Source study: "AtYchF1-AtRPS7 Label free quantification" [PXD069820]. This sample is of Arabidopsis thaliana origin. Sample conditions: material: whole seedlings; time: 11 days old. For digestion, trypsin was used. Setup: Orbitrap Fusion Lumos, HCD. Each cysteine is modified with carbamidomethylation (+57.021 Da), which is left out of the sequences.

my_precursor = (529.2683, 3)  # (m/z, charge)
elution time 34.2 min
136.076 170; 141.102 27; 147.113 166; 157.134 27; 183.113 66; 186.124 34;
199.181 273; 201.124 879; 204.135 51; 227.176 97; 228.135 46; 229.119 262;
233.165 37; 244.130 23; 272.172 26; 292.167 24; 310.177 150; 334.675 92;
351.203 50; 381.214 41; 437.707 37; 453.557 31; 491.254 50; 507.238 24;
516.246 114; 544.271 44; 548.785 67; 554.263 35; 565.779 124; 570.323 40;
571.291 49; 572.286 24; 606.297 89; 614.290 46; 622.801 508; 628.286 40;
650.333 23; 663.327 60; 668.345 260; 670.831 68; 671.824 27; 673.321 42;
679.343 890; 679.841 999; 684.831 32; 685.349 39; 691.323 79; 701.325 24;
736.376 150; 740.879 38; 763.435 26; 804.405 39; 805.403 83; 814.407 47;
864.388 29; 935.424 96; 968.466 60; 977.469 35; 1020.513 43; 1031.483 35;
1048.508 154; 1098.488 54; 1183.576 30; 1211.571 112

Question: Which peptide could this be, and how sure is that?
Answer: {"DLLNVSRDEYAYK": 0.99}

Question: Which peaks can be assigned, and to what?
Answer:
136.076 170 immonium Y; 141.102 27 ?; 147.113 166 y1; 157.134 27 ?; 183.113 66 ?; 186.124 34 ?;
199.181 273 internal LL-CO; 201.124 879 a2; 204.135 51 ?; 227.176 97 internal LL; 228.135 46 internal LN; 229.119 262 b2;
233.165 37 ?; 244.130 23 ?; 272.172 26 ?; 292.167 24 y2-H2O; 310.177 150 y2; 334.675 92 ?;
351.203 50 ?; 381.214 41 y3; 437.707 37 ?; 453.557 31 ?; 491.254 50 ?; 507.238 24 y8-H2O 2+;
516.246 114 y8 2+; 544.271 44 ?; 548.785 67 ?; 554.263 35 ?; 565.779 124 y9 2+; 570.323 40 ?;
571.291 49 ?; 572.286 24 ?; 606.297 89 ?; 614.290 46 y10-NH3 2+; 622.801 508 y10 2+; 628.286 40 ?;
650.333 23 ?; 663.327 60 ?; 668.345 260 ?; 670.831 68 y11-NH3 2+; 671.824 27 ?; 673.321 42 y5;
679.343 890 y11 2+; 679.841 999 y11 2+ M+1; 684.831 32 ?; 685.349 39 ?; 691.323 79 ?; 701.325 24 ?;
736.376 150 ?; 740.879 38 ?; 763.435 26 ?; 804.405 39 ?; 805.403 83 ?; 814.407 47 ?;
864.388 29 ?; 935.424 96 ?; 968.466 60 ?; 977.469 35 ?; 1020.513 43 ?; 1031.483 35 y8;
1048.508 154 ?; 1098.488 54 ?; 1183.576 30 ?; 1211.571 112 ?

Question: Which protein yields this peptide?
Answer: V-type proton ATPase subunit E1 (VHA-E1, Q39258), residues 99 to 111 (other genes whose proteins hold it: 1).